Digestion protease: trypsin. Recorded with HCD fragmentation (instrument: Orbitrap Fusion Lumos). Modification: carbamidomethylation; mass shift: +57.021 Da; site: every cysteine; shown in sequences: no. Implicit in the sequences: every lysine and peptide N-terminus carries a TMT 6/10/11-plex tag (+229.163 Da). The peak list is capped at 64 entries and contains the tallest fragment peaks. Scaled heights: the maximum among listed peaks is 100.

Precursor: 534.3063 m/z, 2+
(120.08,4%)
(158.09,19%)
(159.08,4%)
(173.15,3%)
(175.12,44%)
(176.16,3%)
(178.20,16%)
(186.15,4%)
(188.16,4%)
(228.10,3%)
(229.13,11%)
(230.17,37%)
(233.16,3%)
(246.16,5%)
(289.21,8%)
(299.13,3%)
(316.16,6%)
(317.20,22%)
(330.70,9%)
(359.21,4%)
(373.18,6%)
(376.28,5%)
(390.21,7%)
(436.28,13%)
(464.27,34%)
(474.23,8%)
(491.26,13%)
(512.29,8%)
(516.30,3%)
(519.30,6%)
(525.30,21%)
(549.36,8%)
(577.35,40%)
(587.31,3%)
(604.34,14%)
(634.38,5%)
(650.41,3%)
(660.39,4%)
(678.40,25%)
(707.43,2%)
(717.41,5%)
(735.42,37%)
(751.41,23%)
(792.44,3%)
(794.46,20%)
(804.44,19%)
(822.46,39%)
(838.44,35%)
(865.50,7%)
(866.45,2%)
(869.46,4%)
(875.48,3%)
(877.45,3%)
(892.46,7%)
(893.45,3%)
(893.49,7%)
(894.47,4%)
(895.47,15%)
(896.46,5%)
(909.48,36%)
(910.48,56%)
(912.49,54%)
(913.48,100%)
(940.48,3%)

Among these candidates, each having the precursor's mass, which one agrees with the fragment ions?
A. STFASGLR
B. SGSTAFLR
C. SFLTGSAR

Option C.

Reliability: secure, 99%
Peak identities: 120.08 -> immonium F; 158.09 -> y1-NH3; 159.08 -> internal TG; 175.12 -> y1; 229.13 -> y2-NH3; 230.17 -> cleaved tag; 246.16 -> y2; 289.21 -> a1; 316.16 -> y3-NH3; 317.20 -> b1; 373.18 -> y4-NH3; 390.21 -> y4; 436.28 -> a2; 464.27 -> b2; 474.23 -> y5-NH3; 491.26 -> y5; 525.30 -> precursor-H2O 2+; 549.36 -> a3; 577.35 -> b3; 587.31 -> y6-NH3; 604.34 -> y6; 650.41 -> a4; 660.39 -> b4-H2O; 678.40 -> b4; 707.43 -> a5; 717.41 -> b5-H2O; 735.42 -> b5; 751.41 -> y7; 794.46 -> a6; 804.44 -> b6-H2O; 822.46 -> b6; 865.50 -> a7; 875.48 -> b7-H2O; 893.49 -> b7